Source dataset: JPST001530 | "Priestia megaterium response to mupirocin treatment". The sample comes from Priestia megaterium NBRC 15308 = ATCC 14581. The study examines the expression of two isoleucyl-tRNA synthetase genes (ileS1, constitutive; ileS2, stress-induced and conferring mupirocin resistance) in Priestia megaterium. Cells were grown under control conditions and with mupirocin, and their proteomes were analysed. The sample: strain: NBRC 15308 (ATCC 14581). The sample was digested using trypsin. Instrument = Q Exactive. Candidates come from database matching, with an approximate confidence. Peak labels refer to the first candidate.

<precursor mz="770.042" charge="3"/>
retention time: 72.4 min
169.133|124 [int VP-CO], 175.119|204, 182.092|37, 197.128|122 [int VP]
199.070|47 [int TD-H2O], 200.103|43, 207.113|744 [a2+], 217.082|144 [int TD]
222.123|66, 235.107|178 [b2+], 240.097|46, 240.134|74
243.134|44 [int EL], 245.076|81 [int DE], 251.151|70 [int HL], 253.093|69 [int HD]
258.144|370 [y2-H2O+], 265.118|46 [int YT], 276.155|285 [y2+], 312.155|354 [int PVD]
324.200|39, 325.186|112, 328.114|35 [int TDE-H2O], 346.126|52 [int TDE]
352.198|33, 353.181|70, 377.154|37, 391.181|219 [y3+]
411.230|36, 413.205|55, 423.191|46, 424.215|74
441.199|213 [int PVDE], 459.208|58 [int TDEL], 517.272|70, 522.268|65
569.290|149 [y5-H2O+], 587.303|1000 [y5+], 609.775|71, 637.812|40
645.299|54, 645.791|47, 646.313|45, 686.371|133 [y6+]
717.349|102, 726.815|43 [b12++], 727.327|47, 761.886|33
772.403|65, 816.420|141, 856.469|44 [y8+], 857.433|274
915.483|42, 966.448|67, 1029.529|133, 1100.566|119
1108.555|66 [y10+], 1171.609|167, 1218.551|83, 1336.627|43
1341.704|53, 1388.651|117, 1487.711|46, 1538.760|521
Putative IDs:
#1 AYTDELEQHLHDAVVPVDEK [0.90]
Modifications: none
Calculated mass: 2307.1019 Da
Intensity explained: 58%
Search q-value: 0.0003
Neutral mass: 2307.104 Da